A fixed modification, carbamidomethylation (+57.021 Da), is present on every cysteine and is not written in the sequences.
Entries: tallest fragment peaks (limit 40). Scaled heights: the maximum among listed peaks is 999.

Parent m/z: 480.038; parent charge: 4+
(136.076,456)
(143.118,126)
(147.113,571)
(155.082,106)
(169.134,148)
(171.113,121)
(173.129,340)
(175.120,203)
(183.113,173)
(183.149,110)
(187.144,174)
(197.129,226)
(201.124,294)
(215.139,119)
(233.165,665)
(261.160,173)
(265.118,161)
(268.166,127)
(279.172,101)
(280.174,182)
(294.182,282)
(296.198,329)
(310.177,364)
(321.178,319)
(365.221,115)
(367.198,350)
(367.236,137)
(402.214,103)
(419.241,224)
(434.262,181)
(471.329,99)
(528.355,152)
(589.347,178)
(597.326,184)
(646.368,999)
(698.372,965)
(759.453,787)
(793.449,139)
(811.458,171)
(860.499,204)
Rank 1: QAVTGALLHSLAGGLGPVKK [low]
Measured neutral mass: 1916.123 Da
Identified fragments:
| m/z | ion |
|---|---|
| 147.113 | y1 |
| 471.329 | y4 |
| 528.355 | y5 |
| 759.453 | y16 2+ |

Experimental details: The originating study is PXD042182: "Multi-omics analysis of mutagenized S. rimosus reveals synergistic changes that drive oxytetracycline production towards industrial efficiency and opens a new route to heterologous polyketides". Organism(s): Streptomyces rimosus subsp. rimosus. Sample details: material: cells. Digestion protease: trypsin. The measurements were made on Q Exactive HF. Peaks come from MaxQuant's processed lists, in which most multiply charged fragments are given as 1+.